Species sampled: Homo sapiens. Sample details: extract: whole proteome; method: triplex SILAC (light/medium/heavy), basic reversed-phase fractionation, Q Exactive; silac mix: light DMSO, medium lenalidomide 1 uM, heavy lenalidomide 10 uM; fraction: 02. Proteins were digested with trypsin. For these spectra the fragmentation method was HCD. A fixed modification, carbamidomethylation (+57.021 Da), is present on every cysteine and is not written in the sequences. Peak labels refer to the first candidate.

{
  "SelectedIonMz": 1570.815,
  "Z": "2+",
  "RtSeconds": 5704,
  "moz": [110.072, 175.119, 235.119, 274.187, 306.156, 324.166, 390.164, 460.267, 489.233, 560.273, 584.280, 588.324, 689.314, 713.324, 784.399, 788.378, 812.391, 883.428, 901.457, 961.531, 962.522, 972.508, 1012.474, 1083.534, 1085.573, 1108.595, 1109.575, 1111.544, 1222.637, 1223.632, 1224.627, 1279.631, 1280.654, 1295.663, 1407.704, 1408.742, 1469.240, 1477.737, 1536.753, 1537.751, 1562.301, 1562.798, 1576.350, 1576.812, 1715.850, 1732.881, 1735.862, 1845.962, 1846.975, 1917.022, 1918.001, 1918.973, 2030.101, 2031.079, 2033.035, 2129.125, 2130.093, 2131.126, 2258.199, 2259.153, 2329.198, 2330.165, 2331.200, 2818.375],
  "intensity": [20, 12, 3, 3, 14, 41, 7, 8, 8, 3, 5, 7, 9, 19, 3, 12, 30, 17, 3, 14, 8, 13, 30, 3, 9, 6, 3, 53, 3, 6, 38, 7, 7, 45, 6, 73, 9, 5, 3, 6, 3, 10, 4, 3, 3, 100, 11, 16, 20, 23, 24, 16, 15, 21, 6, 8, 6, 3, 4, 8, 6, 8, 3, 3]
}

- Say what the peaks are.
  1732.881: y14, 1408.742: b13, 1111.544: b10, 1295.663: b12, 324.166: b3, 1224.627: b11, 1012.474: b9, 812.391: b7, 1917.022: y16, 1846.975: y15 iso1, 110.072: immonium H, 713.324: b6, 883.428: b8, 1918.973: b18, 1845.962: y15, 2030.101: y17, 306.156: b3-H2O, 961.531: y7, 175.119: y1, 1562.798: p-NH3++ iso1, 689.314: PYEVAE internal, 1469.240: y25-NH3++, 460.267: y3, 2259.153: b21-H2O, 489.233: PYEV internal, 2129.125: y18, 588.324: y4, 390.164: PYE internal, 2033.035: b19, 1108.595: y8, 1407.704: y11, 584.280: b5, 2258.199: y19, 560.273: PYEVA internal, 1562.301: p-NH3++, 274.187: y2, 235.119: HP internal, 1715.850: y14-NH3, 784.399: a7, 1536.753: y12, 1222.637: y9

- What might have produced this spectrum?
  - SVHPYEVAEVIALPVEQGNFPYLQWVR, 99%

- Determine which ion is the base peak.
  Identity of m/z 1732.881: y14 - the last 14 residues (PVEQGNFPYLQWVR), charge 1+.

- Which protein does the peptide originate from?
  Protein CutA (CUTA, O60888), residues 139 to 165.

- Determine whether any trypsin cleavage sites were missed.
  There are none.

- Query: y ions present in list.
  y1, y2, y3, y4, y7, y8, y9, y11, y12, y14, y15, y16, y17, y18 and y19.